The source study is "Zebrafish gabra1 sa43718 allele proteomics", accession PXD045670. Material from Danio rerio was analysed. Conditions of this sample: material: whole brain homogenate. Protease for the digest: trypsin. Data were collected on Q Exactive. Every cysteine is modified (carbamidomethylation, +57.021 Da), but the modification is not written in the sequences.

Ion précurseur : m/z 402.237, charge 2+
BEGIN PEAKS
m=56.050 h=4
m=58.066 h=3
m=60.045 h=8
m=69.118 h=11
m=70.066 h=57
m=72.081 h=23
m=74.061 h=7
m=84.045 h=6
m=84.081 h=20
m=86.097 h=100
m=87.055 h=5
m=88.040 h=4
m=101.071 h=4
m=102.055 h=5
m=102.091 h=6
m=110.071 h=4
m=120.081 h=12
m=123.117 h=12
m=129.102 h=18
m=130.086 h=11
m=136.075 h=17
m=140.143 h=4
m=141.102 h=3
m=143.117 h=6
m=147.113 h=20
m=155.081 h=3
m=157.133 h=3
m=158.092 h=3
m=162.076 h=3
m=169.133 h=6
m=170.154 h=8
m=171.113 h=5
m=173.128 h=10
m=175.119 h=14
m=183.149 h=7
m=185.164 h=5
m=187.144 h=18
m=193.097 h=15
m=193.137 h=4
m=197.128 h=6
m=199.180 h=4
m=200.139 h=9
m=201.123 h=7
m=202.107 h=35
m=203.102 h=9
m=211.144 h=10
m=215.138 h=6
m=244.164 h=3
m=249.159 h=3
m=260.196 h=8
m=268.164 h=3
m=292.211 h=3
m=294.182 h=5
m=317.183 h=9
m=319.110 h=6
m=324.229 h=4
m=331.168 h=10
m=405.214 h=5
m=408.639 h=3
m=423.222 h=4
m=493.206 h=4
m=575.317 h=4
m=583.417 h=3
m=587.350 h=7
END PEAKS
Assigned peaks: 70.066 is immonium P; 84.045 is immonium E-H2O; 84.081 is immonium K-NH3; 86.097 is immonium L/I; 102.055 is immonium E; 120.081 is immonium F; 129.102 is y1-H2O; 130.086 is y1-NH3; 143.117 is a2; 147.113 is y1; 171.113 is b2; 268.164 is b3; 294.182 is y2; 317.183 is y5^2; 405.214 is y3-H2O; 423.222 is y3
ID: LGPIEFK
Est. probability: 0.95
Chemical formula: C39H62N8O10; Protein: Zinc finger protein neuro-d4 isoform X1 (dpf1, A0AC58HB97); Precursor neutral mass: 802.459 Da; Order not shown by the fragments: L1-G2